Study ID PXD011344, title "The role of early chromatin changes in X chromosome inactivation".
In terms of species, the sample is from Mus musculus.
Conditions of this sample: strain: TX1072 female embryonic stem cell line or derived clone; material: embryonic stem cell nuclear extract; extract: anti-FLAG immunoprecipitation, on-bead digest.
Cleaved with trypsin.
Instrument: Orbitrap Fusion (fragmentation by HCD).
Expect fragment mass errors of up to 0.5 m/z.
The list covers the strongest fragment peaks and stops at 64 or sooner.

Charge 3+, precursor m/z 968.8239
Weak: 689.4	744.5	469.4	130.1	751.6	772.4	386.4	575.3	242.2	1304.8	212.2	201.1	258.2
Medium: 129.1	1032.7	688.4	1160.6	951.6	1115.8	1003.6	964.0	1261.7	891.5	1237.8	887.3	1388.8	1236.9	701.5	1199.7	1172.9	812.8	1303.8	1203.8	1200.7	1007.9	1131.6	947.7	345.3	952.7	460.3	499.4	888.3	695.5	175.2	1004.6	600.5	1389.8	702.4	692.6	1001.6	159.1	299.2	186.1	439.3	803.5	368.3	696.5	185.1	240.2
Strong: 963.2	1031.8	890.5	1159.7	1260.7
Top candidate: KGISLNMEQWSQ(deam)LKEQISDIDDAVR
P(correct): 0.45
Alternative assignments: KGISLNMEQWSQLKEQISDIDDAVR at M+1 - 0.35; anything else - 0.20
Either deamidation, or the instrument picked a heavier isotope.
Protein: Activated RNA polymerase II transcriptional coactivator p15 (Sub1, P11031)
Organism: Mus musculus
Neutral mass: 2903.450 Da
Peak annotations (first sequence):
- immonium W, 159.1
- y1, 175.2
- b2, 186.1
- b3, 299.2
- y3, 345.3
- b4-H2O, 368.3
- b4, 386.4
- y4, 460.3
- b5, 499.4
- y5, 575.3
- y6, 688.4
- y6 iso1, 689.4
- b18+++, 701.5
- b7, 744.5
- y13++, 751.6
- y7, 803.5
- b15++, 887.3
- y8, 890.5
- y8 iso1, 891.5
- b16++, 951.6
- prec-H2O+++, 963.2
- b9, 1001.6
- y9, 1003.6
- y9 iso1, 1004.6
- y10, 1131.6
- a10, 1159.7
- y20++, 1203.8
- y11, 1260.7
- y11 iso1, 1261.7
- y22++, 1303.8
- y24++ or y12, 1388.8